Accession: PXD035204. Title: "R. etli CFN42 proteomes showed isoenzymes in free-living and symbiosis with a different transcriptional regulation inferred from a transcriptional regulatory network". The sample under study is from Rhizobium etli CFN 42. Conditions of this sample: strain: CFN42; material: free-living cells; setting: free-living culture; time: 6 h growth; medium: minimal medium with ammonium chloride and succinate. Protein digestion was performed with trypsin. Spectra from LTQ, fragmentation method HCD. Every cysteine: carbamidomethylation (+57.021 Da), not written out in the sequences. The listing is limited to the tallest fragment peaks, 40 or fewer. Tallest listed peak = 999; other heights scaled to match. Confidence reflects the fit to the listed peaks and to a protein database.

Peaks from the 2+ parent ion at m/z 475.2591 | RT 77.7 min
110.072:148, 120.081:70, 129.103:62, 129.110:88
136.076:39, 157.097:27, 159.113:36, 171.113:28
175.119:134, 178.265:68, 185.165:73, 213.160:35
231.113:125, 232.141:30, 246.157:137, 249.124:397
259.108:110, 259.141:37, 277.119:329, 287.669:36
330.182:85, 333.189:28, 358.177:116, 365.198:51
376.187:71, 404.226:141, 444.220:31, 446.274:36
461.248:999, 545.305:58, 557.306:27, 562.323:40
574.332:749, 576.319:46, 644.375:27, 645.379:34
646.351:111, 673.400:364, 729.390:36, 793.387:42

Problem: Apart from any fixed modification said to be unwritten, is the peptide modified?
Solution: No.

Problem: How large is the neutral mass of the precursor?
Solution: The neutral mass is 948.504 Da, from (m/z − 1.00728) × 2.

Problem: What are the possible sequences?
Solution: EFVLGGATR
Match probability: 99%

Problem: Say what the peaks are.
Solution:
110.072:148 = ?, 120.081:70 = imm. F, 129.103:62 = ?, 129.110:88 = ?
136.076:39 = ?, 157.097:27 = ?, 159.113:36 = ?, 171.113:28 = internal-LG
175.119:134 = y1, 178.265:68 = ?, 185.165:73 = internal-VL-CO, 213.160:35 = internal-VL
231.113:125 = ?, 232.141:30 = ?, 246.157:137 = ?, 249.124:397 = a2
259.108:110 = b2-H2O, 259.141:37 = y2-NH3, 277.119:329 = b2, 287.669:36 = y6++
330.182:85 = y3-NH3, 333.189:28 = ?, 358.177:116 = b3-H2O, 365.198:51 = ?
376.187:71 = b3, 404.226:141 = y4, 444.220:31 = y5-NH3, 446.274:36 = ?
461.248:999 = y5, 545.305:58 = ?, 557.306:27 = y6-NH3, 562.323:40 = ?
574.332:749 = y6, 576.319:46 = ?, 644.375:27 = ?, 645.379:34 = ?
646.351:111 = ?, 673.400:364 = y7, 729.390:36 = ?, 793.387:42 = ?

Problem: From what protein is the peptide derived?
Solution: Universal stress UspA protein (RHE_PC00109, Q2K1F4), residues 252 to 260.

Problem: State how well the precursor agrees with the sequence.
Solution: The expected m/z is 475.2587, making the error +0.8 ppm.

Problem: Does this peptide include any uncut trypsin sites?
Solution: The peptide contains none.